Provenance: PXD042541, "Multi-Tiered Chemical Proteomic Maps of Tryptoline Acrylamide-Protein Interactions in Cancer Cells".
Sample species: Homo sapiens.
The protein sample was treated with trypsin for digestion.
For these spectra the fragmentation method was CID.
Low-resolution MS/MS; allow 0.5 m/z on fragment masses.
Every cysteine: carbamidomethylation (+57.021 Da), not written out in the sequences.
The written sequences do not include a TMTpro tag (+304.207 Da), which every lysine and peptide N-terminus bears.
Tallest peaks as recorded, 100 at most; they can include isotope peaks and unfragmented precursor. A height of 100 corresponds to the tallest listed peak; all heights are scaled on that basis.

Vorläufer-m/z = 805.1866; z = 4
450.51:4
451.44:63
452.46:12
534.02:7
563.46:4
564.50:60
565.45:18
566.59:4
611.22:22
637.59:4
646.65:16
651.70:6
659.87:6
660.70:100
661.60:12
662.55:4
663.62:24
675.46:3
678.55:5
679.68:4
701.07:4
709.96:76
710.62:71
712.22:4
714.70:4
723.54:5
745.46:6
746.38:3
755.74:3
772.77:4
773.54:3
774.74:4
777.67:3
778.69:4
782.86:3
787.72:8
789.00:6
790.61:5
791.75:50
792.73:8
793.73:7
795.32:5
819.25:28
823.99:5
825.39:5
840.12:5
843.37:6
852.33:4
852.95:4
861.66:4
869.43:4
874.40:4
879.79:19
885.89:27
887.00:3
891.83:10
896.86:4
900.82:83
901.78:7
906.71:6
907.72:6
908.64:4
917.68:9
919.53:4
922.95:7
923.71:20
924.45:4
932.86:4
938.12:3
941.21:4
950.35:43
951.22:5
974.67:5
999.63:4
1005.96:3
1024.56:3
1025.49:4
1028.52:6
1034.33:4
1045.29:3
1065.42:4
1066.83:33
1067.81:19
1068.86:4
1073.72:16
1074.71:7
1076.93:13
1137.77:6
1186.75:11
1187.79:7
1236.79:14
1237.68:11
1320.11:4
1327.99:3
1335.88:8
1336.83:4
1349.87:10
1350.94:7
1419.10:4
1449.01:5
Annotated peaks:
| m/z | ion |
|---|---|
| 451.44 | y1 |
| 452.46 | y1 M+1 |
| 564.50 | y2 |
| 611.22 | b8^2 |
| 646.65 | y3-NH3 |
| 660.70 | b9^2 or b3-H2O |
| 663.62 | y3 |
| 678.55 | b3 |
| 791.75 | b11^2 or b4 |
| 819.25 | y12^2 |
| 840.12 | b12^2 |
| 891.83 | y5 or y13-H2O^2 |
| 900.82 | y13^2 |
| 906.71 | b5 |
| 950.35 | y14^2 |
| 999.63 | y15^2 |
| 1066.83 | b6 |
| 1067.81 | b6 M+1 |
| 1076.93 | y17^2 |
Plausible peptides:
  IFLIDCPGVVYPSEDSETDIVLK - 0.99
Modifications: only the fixed ones
Theoretical neutral mass: 3216.7125 Da
Error: +1.5 ppm
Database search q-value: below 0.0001
Source protein: Nucleolar GTP-binding protein 2 (GNL2, Q13823)
Species: Homo sapiens
Neutral mass: 3216.717 Da